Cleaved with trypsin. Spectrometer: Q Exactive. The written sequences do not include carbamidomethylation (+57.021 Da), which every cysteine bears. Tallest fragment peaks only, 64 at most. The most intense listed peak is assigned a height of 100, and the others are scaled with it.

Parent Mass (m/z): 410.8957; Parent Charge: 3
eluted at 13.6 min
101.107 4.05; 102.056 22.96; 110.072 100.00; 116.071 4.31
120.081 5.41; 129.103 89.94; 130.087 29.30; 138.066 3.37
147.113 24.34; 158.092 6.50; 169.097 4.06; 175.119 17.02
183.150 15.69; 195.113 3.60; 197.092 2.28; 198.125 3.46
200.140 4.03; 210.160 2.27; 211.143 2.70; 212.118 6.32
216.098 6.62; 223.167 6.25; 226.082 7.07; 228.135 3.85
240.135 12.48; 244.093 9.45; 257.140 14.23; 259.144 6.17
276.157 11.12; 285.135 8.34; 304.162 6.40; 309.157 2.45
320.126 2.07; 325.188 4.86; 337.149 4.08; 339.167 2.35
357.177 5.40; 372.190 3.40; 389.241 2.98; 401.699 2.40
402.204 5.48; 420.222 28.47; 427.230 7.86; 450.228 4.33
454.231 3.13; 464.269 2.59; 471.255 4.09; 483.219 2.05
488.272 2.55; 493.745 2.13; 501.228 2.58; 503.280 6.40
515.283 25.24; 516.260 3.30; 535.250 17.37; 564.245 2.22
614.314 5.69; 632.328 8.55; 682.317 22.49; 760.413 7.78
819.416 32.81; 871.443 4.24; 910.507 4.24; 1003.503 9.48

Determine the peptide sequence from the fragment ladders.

Precursor m/z = 410.8957, charge = 3+, neutral mass = 1229.665 Da.

The y series is read from the C-terminus and starts from water plus a proton (19.018):
y1 147.113: +128.095 = K
y2 276.157: +129.044 = E
y3 389.241: +113.084 = L/I
y4 503.280: +114.039 = N
y5 632.328: +129.048 = E
y6 760.413: +128.085 = K
y8 1003.503: +243.090 = possibly D + Q, or E + N, or G + W (order not shown)
End of the y ladder to MH+: 227.17 = possibly K + V (order not shown)

Together the steps give {227.17}{243.090}KENLEK, with each open stretch written as its mass. L is written for L/I.

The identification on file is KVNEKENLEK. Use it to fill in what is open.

KV weighs 227.163, for the gap of 227.17.
NE weighs 243.086, for the gap of 243.090.
Calculated mass 1229.662 Da; observed 1229.665 Da.

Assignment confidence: 0.99
Ions assigned: 101.11: a1, 102.06: E immonium, 129.10: y1-H2O, 130.09: y1-NH3, 147.11: y1, 210.16: b2-H2O, 211.14: b2-NH3, 276.16: y2, 325.19: b3-NH3, 389.24: y3, 454.23: b4-NH3, 471.26: b4, 493.75: y8-NH3++, 503.28: y4, 614.31: y5-H2O, 632.33: y5, 760.41: y6, 871.44: y7-H2O, 1003.50: y8